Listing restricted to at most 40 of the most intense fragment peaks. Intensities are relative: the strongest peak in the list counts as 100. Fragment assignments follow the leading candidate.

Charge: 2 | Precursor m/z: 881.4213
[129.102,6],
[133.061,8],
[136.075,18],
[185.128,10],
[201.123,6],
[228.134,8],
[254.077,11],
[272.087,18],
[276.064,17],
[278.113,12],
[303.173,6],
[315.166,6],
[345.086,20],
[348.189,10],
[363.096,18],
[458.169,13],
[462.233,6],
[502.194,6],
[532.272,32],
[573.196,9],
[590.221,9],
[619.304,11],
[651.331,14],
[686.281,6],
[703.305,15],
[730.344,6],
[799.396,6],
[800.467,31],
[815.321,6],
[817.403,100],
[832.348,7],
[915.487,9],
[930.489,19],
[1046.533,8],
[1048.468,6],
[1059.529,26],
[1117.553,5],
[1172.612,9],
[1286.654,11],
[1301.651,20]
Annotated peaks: 129.102 y1-H2O, 201.123 int. SL, 228.134 int. LN, 276.064 b2, 315.166 int. SLN, 345.086 b3-H2O, 348.189 y3, 363.096 b3, 458.169 b4-H2O, 532.272 y5, 573.196 b5-NH3, 590.221 b5, 619.304 y6, 686.281 b6-NH3, 703.305 b6, 799.396 y8-H2O, 815.321 b7-NH3, 817.403 y8, 832.348 b7, 930.489 y9, 1059.529 y10, 1172.612 y11, 1286.654 y12
Top hit: DC[+57.0215]SLNIEIPTSPSSNK - 99%
Calculated monoisotopic mass: 1760.8251 Da
Mass error: +1.7 ppm
Matched intensity: 65%

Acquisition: Organism of origin: Arabidopsis thaliana. Sample details: material: anthers; time: flower stage 12-15; genotype: QQS overexpression (35S:QQS-Flag); extract: anti-FLAG immunoprecipitation. Protein cleavage by trypsin. Precursors were fragmented using HCD; instrument: LTQ.